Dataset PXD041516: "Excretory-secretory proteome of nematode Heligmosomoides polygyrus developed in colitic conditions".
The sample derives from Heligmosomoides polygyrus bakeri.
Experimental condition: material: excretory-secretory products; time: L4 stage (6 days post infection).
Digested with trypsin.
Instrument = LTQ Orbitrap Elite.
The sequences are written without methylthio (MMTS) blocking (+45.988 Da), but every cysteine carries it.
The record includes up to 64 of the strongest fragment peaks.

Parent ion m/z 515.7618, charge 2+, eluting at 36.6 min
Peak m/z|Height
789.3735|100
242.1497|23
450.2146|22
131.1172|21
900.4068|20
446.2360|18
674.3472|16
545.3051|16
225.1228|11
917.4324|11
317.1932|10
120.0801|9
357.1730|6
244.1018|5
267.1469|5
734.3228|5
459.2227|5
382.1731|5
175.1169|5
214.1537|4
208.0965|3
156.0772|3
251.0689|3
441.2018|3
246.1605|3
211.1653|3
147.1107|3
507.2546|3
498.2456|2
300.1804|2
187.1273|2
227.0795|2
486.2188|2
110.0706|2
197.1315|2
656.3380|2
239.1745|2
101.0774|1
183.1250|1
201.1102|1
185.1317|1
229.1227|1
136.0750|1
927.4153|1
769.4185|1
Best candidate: LQDEVEAAR
Probability: 99%
PTMs: none
Theoretical neutral mass: 1029.5091 Da
Intensity explained: 73%
Protein: Moesin/ezrin/radixin homolog 1 (HPBE_LOCUS8514, A0A3P7YWN7)
Organism: Heligmosomoides polygyrus
Observed mass: 1029.509 Da
Stretches of unproven order: none
Marked peaks:
y1 175.1169
a2 214.1537
b2-17 225.1228
b2 242.1497
y3 317.1932
b3 357.1730
y4 446.2360
y8-18(2+) 450.2146
y8(2+) 459.2227
b4 486.2188
y5 545.3051
y6-18 656.3380
y6 674.3472
y7 789.3735
y8-17 900.4068
y8 917.4324